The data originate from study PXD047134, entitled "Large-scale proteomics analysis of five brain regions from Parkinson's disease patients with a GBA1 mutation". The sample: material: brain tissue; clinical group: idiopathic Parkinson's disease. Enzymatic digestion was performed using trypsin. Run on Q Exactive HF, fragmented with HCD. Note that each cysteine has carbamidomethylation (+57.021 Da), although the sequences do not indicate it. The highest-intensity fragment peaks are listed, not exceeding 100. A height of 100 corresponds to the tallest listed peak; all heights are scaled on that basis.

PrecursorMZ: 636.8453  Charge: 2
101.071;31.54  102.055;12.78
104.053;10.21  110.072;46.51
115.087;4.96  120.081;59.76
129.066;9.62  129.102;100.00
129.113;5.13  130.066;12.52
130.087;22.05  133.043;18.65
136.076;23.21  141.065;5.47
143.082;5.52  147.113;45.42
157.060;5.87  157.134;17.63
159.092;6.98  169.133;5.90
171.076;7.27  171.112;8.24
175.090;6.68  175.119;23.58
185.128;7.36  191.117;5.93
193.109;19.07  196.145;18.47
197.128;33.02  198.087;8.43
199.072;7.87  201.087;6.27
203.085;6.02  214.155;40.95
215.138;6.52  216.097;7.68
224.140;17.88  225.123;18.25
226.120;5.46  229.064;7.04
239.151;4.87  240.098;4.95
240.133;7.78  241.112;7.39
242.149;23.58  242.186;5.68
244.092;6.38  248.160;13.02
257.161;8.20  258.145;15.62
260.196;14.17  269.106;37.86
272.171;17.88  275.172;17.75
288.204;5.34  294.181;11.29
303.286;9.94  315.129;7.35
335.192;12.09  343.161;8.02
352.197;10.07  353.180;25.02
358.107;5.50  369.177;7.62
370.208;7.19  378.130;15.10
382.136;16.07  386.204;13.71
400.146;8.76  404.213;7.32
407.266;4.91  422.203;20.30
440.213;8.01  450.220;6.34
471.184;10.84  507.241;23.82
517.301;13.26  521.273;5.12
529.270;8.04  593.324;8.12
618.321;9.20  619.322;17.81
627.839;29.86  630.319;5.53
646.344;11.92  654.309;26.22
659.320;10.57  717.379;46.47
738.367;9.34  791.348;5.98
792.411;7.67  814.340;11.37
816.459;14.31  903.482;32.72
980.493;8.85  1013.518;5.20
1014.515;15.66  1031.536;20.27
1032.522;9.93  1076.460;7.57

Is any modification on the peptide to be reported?
None to report.

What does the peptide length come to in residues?
Peptide length = 11 residues.

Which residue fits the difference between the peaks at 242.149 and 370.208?
The distance between the peaks is 128.059, which fits the residue mass of glutamine (Q), 128.059.

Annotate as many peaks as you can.
129.102: y1-H2O; 717.379: y6; 147.113: y1; 214.155: a2; 903.482: y8; 101.071: a1; 627.839: p-H2O 2+; 353.180: b3-NH3; 242.149: b2; 130.087: y1-NH3; 1031.536: y9; 225.123: b2-NH3; 224.140: b2-H2O; 275.172: y2; 1014.515: y9-NH3; 258.145: y2-NH3; 816.459: y7; 386.204: y3-H2O; 517.301: y4; 102.055: imm(E); 646.344: y5; 352.197: b3-H2O; 738.367: b7-H2O; 980.493: b9-H2O; 257.161: y2-H2O; 440.213: b4-NH3; 404.213: y3; 370.208: b3; 1013.518: y9-H2O

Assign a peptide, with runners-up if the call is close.
QLQSVAELEQK, secure

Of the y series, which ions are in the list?
y1, y2, y3, y4, y5, y6, y7, y8 and y9.

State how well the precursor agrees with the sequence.
Calculated m/z 636.8433 implies an error of +3.1 ppm.

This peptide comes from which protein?
Probable E3 ubiquitin-protein ligase HECTD4 (HECTD4, Q9Y4D8), residues 957 to 967.